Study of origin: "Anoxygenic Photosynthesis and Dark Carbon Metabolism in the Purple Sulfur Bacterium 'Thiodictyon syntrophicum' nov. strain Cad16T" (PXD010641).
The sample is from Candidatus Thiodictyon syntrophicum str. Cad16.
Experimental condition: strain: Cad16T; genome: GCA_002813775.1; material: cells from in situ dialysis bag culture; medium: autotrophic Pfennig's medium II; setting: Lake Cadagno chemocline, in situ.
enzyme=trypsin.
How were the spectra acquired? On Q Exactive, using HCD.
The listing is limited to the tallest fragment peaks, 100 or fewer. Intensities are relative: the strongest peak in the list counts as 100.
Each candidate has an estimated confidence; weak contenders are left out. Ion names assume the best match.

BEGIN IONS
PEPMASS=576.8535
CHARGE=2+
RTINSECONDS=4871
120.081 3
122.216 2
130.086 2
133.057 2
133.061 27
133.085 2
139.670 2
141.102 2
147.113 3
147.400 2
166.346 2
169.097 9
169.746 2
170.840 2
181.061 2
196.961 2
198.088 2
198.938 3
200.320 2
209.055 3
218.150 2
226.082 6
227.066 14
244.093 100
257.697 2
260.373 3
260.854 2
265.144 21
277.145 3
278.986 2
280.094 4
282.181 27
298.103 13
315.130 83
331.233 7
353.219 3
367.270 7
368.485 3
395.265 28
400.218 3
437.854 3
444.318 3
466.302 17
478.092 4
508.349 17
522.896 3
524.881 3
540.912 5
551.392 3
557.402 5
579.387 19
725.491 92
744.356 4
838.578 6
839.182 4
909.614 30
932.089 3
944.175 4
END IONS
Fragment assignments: y1-NH3 at 130.086, int PA-CO at 141.102, y1 at 147.113, int PA at 169.097, y2 at 218.150, b2-H2O at 226.082, b2-NH3 at 227.066, b2 at 244.093, int ALP at 282.181, b3-NH3 at 298.103, b3 at 315.130, y3 at 331.233, int ALPA at 353.219, int LPAL at 395.265, y4 at 444.318, int PALLL at 508.349, y5 at 557.402, int PALLLA at 579.387, y7 at 725.491, y8 at 838.578, y9 at 909.614
Sequences that fit:
#1 DQALPALLLAK (confident)
Elemental formula: C53H93N13O15 | Cleavages seen: 8 of 10 | Observed mass: 1151.692 Da